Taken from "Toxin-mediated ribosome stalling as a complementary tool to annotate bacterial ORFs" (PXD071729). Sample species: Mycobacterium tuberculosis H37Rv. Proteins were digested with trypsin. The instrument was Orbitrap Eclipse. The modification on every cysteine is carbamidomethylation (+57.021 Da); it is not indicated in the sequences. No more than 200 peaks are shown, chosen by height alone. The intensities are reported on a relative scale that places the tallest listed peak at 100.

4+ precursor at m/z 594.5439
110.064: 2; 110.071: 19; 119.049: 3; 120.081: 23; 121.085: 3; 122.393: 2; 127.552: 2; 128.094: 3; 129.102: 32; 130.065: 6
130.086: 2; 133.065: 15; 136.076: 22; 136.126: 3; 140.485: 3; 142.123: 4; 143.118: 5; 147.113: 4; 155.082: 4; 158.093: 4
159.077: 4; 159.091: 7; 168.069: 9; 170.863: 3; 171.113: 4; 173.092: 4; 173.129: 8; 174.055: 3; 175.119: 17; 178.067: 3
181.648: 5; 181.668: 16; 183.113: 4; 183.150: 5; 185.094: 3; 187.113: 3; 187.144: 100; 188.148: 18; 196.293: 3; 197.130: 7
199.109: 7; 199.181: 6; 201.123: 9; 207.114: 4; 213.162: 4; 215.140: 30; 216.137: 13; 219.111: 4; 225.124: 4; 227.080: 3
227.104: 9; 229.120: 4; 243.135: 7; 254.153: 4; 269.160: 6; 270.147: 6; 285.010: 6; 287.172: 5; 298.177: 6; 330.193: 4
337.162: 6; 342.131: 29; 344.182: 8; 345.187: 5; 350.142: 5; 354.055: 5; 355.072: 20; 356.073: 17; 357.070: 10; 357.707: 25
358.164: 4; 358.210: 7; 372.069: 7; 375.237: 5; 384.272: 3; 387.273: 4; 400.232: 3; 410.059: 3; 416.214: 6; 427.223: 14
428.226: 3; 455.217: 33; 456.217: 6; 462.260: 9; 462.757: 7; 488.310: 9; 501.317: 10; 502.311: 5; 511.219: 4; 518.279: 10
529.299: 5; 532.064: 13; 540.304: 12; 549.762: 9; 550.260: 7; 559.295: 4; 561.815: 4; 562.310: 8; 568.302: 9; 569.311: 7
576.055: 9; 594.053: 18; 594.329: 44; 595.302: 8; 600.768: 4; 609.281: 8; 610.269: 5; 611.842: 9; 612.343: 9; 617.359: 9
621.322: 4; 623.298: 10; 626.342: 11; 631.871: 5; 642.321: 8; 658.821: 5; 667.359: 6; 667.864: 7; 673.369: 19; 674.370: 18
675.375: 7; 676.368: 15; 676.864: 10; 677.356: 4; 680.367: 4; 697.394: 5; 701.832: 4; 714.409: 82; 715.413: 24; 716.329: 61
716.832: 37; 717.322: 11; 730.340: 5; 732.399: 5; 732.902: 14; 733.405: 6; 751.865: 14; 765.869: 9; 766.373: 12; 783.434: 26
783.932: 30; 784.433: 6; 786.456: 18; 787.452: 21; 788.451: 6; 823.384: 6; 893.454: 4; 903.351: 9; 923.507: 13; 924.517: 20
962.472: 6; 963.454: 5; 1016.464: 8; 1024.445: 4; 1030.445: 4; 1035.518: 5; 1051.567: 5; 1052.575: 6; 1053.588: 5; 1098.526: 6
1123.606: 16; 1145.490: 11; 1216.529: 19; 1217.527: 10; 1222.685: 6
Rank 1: SKAEIDTTDHFADVMPEDLIK
Match confidence: 99%
Mods: none; Molecular formula: C103H163N25O37S; Calculated monoisotopic mass: 2374.1362 Da; Intensity explained: 37%; Species: Mycobacterium tuberculosis; Observed mass: 2374.146 Da; Residues whose order the peaks leave open: S1-K2, D6-H10
Peaks accounted for: 110.071: imm H, 120.081: imm F, 121.085: imm F isotope, 129.102: y1-H2O+, 130.086: y1-NH3+, 147.113: y1+, 187.144: y3++, 199.109: b2-NH3+, 216.137: b2+, 269.160: b3-H2O+, 270.147: b3-NH3+, 287.172: b3+, 342.131: internal-PED, 357.707: y6++, 358.164: internal-EID, 358.210: y6++ isotope, 416.214: b4+, 455.217: internal-PEDL, 456.217: internal-PEDL isotope, 488.310: y4+, 529.299: b5+, 549.762: b10++, 550.260: b10++ isotope, 568.302: internal-PEDLI, 569.311: internal-PEDLI isotope, 617.359: y5+, 623.298: b11++, 658.821: b12++, 697.394: y6-NH3+, 714.409: y6+, 715.413: y6+ isotope, 716.329: b13++, 716.832: b13++ isotope, 765.869: b14++, 766.373: b14++ isotope, 1098.526: b10+
Likely co-fragmented peptide: TLTLEVAQHLGDNLVR, 3+, precursor 593.66. Ions: 175.119: y1+, 215.140: b2+, 387.273: y3+, 501.317: y4+, 673.369: y6+, 786.456: y7+, 923.507: y8+, 1051.567: y9+